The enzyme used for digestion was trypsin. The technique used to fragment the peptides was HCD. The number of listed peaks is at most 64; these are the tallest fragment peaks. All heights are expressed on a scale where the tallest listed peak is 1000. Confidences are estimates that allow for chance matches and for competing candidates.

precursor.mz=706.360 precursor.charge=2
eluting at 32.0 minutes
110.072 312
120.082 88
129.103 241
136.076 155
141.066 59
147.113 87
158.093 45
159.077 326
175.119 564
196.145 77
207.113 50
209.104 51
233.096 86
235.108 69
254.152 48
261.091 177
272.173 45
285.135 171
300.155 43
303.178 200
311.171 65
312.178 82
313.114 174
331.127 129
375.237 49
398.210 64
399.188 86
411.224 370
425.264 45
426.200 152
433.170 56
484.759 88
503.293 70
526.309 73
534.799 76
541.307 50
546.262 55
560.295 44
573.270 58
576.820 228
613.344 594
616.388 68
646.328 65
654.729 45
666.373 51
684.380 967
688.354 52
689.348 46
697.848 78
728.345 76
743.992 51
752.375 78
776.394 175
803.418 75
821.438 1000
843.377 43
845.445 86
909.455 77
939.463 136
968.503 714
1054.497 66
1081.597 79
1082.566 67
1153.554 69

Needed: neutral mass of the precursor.
It comes to 1410.705 Da, via (m/z − 1.00728) × 2.

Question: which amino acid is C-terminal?
Arginine, symbol R.

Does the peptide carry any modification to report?
Reportable modification: yes; deamidation on N3.

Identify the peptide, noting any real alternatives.
SGN(deam)ALFHASTLHR
P(correct): 0.99
Could also be: none found

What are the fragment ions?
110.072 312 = immonium H
120.082 88 = immonium F
129.103 241 = ?
136.076 155 = ?
141.066 59 = int(AS-H2O)
147.113 87 = ?
158.093 45 = y1-NH3
159.077 326 = int(AS)
175.119 564 = y1
196.145 77 = ?
207.113 50 = ?
209.104 51 = int(HA)
233.096 86 = ?
235.108 69 = ?
254.152 48 = ?
261.091 177 = ?
272.173 45 = ?
285.135 171 = int(FH)
300.155 43 = int(N(deam)AL)
303.178 200 = ?
311.171 65 = ?
312.178 82 = y2
313.114 174 = b4-H2O
331.127 129 = b4
375.237 49 = ?
398.210 64 = ?
399.188 86 = ?
411.224 370 = y7^2
425.264 45 = y3
426.200 152 = b5-H2O
433.170 56 = ?
484.759 88 = y8^2
503.293 70 = ?
526.309 73 = y4
534.799 76 = ?
541.307 50 = y9^2
546.262 55 = ?
560.295 44 = ?
573.270 58 = b6-H2O
576.820 228 = y10^2
613.344 594 = y5
616.388 68 = ?
646.328 65 = ?
654.729 45 = ?
666.373 51 = y6-H2O
684.380 967 = y6
688.354 52 = ?
689.348 46 = ?
697.848 78 = precursor-NH3^2
728.345 76 = b7
743.992 51 = ?
752.375 78 = ?
776.394 175 = ?
803.418 75 = ?
821.438 1000 = y7
843.377 43 = ?
845.445 86 = ?
909.455 77 = ?
939.463 136 = ?
968.503 714 = y8
1054.497 66 = ?
1081.597 79 = y9
1082.566 67 = ?
1153.554 69 = ?

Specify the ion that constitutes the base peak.
m/z 821.438 = y7; the last 7 residues (HASTLHR), charge 1+.